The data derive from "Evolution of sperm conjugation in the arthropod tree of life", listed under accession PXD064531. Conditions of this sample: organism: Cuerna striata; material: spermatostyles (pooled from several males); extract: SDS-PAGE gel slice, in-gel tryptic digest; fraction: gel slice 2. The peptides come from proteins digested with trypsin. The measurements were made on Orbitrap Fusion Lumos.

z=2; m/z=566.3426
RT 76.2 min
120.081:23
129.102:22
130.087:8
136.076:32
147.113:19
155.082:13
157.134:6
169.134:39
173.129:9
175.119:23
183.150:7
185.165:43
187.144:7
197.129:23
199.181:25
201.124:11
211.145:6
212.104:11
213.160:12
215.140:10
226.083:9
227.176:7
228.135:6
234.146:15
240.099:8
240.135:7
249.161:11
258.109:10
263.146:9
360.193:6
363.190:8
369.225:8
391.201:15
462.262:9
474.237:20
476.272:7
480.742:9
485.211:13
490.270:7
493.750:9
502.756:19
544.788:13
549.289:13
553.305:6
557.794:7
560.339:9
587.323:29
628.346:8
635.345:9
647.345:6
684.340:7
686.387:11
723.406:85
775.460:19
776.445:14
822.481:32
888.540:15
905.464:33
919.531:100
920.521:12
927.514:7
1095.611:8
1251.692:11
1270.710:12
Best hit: VIPVYNLVSK (99%)
Elemental formula: C54H90N12O14; Theoretical neutral mass: 1130.6699 Da; Matched intensity: 45%; Cleavages seen: 7 of 9; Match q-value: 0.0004; Neutral mass: 1130.671 Da; Stretches of unproven order: V1-I2, L7-V8
Matched peaks:
m/z 129.102: y1-H2O+
m/z 130.087: y1-NH3+
m/z 136.076: imm. Y
m/z 147.113: y1+
m/z 185.165: a2+
m/z 213.160: b2+
m/z 234.146: y2+
m/z 360.193: int. PVY
m/z 391.201: int. YNL
m/z 474.237: int. PVYN
m/z 490.270: int. VYNL
m/z 560.339: y5+
m/z 587.323: int. PVYNL
m/z 686.387: b6+
m/z 723.406: y6+
m/z 822.481: y7+
m/z 919.531: y8+